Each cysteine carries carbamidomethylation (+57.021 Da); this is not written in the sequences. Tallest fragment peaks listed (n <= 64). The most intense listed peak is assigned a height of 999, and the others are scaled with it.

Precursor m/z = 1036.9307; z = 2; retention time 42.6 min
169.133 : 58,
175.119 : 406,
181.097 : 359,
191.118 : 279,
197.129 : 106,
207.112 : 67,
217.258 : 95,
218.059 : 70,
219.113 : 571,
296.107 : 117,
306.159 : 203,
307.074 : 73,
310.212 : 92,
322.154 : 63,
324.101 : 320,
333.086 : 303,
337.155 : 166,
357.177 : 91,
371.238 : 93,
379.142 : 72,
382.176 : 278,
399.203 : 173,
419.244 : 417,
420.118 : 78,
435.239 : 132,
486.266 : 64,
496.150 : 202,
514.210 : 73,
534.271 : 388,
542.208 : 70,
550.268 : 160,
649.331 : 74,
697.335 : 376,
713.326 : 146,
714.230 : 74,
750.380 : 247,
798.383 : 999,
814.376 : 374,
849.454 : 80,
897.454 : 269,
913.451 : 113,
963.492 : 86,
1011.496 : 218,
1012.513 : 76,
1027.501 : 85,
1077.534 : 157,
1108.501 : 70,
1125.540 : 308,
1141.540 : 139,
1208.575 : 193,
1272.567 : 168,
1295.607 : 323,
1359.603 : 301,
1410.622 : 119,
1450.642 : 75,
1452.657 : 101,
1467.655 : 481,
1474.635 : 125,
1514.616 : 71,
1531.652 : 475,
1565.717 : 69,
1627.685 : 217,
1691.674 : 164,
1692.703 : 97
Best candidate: FAYCGDSM(ox)NNVTYDLMR 0.99
Mass error: +1.5 ppm; Matched intensity: 68%; Bond coverage: 15 of 16; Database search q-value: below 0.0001; Protein match: ornithine carbamoyltransferase (QR46_4600, A0A132NMX2); Species: Giardia duodenalis; Order not fixed by the main ion series: F1-A2
Peak identities:
169.133 : 58 <?>,
175.119 : 406 <y1>,
181.097 : 359 <?>,
191.118 : 279 <a2>,
197.129 : 106 <?>,
207.112 : 67 <?>,
217.258 : 95 <?>,
218.059 : 70 <int CG>,
219.113 : 571 <b2>,
296.107 : 117 <int YC-CO>,
306.159 : 203 <y2>,
307.074 : 73 <?>,
310.212 : 92 <?>,
322.154 : 63 <?>,
324.101 : 320 <int YC>,
333.086 : 303 <int CGD>,
337.155 : 166 <?>,
357.177 : 91 <?>,
371.238 : 93 <?>,
379.142 : 72 <?>,
382.176 : 278 <b3>,
399.203 : 173 <?>,
419.244 : 417 <y3>,
420.118 : 78 <int CGDS>,
435.239 : 132 <?>,
486.266 : 64 <?>,
496.150 : 202 <int YCGD>,
514.210 : 73 <a4>,
534.271 : 388 <y4>,
542.208 : 70 <b4>,
550.268 : 160 <?>,
649.331 : 74 <?>,
697.335 : 376 <y5>,
713.326 : 146 <?>,
714.230 : 74 <?>,
750.380 : 247 <?>,
798.383 : 999 <y6>,
814.376 : 374 <?>,
849.454 : 80 <?>,
897.454 : 269 <y7>,
913.451 : 113 <?>,
963.492 : 86 <?>,
1011.496 : 218 <y8>,
1012.513 : 76 <?>,
1027.501 : 85 <?>,
1077.534 : 157 <?>,
1108.501 : 70 <y9-NH3>,
1125.540 : 308 <y9>,
1141.540 : 139 <?>,
1208.575 : 193 <y10-CH4SO>,
1272.567 : 168 <y10>,
1295.607 : 323 <y11-CH4SO>,
1359.603 : 301 <y11>,
1410.622 : 119 <?>,
1450.642 : 75 <?>,
1452.657 : 101 <?>,
1467.655 : 481 <y13-CH4SO>,
1474.635 : 125 <y12>,
1514.616 : 71 <y13-NH3>,
1531.652 : 475 <y13>,
1565.717 : 69 <?>,
1627.685 : 217 <y14-CH4SO>,
1691.674 : 164 <y14>,
1692.703 : 97 <?>

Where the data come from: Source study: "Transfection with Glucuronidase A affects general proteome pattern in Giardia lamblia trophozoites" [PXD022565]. The sample was obtained from Giardia duodenalis assemblage B. Conditions of this sample: strain: WBC6; material: trophozoites; genotype: wild type (untransfected); medium: modified TYI-S-33. Proteolysis was carried out with trypsin. Peptides were fragmented with HCD and the spectra were recorded on Q Exactive HF.